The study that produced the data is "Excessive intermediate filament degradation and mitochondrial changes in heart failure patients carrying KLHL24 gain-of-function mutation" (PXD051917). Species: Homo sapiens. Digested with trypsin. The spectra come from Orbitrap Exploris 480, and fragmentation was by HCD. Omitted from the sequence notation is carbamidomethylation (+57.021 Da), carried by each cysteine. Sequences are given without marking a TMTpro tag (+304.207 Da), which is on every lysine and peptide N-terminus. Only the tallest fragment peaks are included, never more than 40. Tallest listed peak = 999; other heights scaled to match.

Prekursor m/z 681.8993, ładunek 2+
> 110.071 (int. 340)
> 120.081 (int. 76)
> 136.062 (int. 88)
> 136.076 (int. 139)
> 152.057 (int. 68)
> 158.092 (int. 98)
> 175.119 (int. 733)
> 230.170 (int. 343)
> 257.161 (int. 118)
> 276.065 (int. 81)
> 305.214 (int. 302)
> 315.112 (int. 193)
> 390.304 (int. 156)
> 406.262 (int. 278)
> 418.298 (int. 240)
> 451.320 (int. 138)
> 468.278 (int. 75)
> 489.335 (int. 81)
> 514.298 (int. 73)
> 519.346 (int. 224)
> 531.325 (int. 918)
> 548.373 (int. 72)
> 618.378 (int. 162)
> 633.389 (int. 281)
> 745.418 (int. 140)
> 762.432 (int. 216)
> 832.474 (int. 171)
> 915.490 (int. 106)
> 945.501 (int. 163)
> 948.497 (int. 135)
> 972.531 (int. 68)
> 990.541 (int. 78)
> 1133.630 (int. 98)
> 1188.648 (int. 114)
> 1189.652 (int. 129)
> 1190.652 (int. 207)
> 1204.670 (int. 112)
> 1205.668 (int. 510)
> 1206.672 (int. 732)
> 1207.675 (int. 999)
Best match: IAEVDASVVR
Estimated probability: 0.99
Molecular formula: C53[13C]7H104N14[15N]2O19; Monoisotopic mass: 1361.7839 Da; Mass error: +0.1 ppm; Intensity explained: 38%; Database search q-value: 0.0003; From protein: Cytochrome b-c1 complex subunit 1, mitochondrial (UQCRC1, P31930); Protein's organism: Homo sapiens
Ions assigned: y1 = 175.119, y5 = 531.325, y7 = 745.418, y9 = 945.501, b1 = 418.298, b2 = 489.335, b3 = 618.378, b5 = 832.474, b7 = 990.541, y1-NH3 = 158.092, y2-NH3 = 257.161, y5-NH3 = 514.298, b7-H2O = 972.531, a1 = 390.304, intact tag = 305.214